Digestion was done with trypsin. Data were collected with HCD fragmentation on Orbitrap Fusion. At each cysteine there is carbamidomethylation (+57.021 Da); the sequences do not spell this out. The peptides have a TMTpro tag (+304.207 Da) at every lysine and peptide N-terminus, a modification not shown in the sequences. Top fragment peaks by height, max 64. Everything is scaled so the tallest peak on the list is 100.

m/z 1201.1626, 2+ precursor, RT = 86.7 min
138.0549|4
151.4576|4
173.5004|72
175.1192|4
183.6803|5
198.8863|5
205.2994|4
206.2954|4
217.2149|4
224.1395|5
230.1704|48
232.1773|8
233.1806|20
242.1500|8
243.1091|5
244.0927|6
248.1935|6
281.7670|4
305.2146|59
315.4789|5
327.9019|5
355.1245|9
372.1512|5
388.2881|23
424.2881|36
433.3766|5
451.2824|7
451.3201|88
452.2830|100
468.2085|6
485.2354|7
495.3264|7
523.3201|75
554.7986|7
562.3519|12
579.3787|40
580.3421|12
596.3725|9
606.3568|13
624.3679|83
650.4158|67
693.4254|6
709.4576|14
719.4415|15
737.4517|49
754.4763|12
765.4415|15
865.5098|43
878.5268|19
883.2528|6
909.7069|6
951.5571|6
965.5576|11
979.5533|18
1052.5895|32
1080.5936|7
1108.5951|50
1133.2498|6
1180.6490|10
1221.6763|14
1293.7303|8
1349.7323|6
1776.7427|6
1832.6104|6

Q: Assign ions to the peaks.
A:
m/z 451.3201: y1 +K
m/z 579.3787: y2 +Q
m/z 650.4158: y3 +A
m/z 765.4415: y4 +D
m/z 878.5268: y5 +L
m/z 965.5576: y6 +S
m/z 1052.5895: y7 +S
m/z 1180.6490: y8 +Q
m/z 1293.7303: y9 +L
m/z 452.2830: b1 +F
m/z 523.3201: b2 +A
m/z 624.3679: b3 +T
m/z 737.4517: b4 +L
m/z 865.5098: b5 +Q
m/z 979.5533: b6 +N
m/z 1108.5951: b7 +E
m/z 1221.6763: b8 +L
m/z 1349.7323: b9 +Q
m/z 562.3519: y2-NH3
m/z 606.3568: b3-H2O
m/z 719.4415: b4-H2O
m/z 424.2881: a1
m/z 495.3264: a2
m/z 596.3725: a3
m/z 709.4576: a4
m/z 951.5571: a6
m/z 1080.5936: a7
m/z 242.1500: int LQ
m/z 243.1091: int QN
m/z 244.0927: int NE
m/z 372.1512: int QNE
m/z 485.2354: int LQNE
m/z 305.2146: intact tag

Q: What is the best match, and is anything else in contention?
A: FATLQNELQSSLDAQK
How sure: 99%

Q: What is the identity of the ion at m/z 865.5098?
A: m/z 865.5098 represents b5, namely the first 5 residues (FATLQ), charge 1+.

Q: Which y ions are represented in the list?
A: y1, y2, y3, y4, y5, y6, y7, y8 and y9.

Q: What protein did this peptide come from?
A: Solute carrier family 53 member 1 (Xpr1, A0A8I6GL93), residues 84 to 99.